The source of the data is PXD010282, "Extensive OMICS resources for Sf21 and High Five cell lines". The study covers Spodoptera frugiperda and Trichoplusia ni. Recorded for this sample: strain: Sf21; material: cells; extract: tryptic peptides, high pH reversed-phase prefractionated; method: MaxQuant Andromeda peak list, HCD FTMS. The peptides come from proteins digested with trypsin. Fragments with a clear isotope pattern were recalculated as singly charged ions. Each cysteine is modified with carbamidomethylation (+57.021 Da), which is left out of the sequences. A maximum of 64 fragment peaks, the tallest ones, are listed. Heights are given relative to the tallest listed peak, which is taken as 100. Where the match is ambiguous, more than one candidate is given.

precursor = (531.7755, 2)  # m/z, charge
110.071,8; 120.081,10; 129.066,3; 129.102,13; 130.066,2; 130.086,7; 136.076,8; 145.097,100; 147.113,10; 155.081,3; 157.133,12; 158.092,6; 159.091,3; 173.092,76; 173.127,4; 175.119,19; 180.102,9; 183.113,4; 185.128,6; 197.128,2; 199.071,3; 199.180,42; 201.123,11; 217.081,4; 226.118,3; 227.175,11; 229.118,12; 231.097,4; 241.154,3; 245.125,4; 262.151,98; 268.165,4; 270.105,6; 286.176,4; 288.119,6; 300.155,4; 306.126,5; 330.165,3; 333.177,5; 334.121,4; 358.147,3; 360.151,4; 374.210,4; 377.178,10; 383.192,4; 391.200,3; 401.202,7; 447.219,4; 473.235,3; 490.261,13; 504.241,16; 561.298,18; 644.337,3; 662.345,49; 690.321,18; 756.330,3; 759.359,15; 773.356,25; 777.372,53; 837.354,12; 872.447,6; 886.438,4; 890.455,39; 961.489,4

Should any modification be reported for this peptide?
None.

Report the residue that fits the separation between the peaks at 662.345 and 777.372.
The spacing comes out at 115.027. That corresponds to aspartate (D), residue mass 115.027.

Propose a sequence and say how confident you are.
TALDTALDSR
Match probability: 0.99

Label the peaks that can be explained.
a2 (145.10), y2 (262.15), b2 (173.09), y7 (777.37), y6 (662.35), y8 (890.46), y1 (175.12), y5 (561.30), y7-H2O (759.36), y4 (490.26), internal-AL-CO (157.13), internal-LD (229.12), internal-LD-CO (201.12), y3 (377.18), b4 (401.20), y8-H2O (872.45), internal-AL (185.13), internal-DTA (288.12), y1-NH3 (158.09), internal-DT (217.08), internal-ALD (300.16), b3 (286.18), y2-NH3 (245.13), b4-H2O (383.19), b3-H2O (268.17), y3-NH3 (360.15), y9 (961.49), internal-LDT (330.17), y6-H2O (644.34), b2-H2O (155.08), y4-NH3 (473.24), internal-DT-H2O (199.07)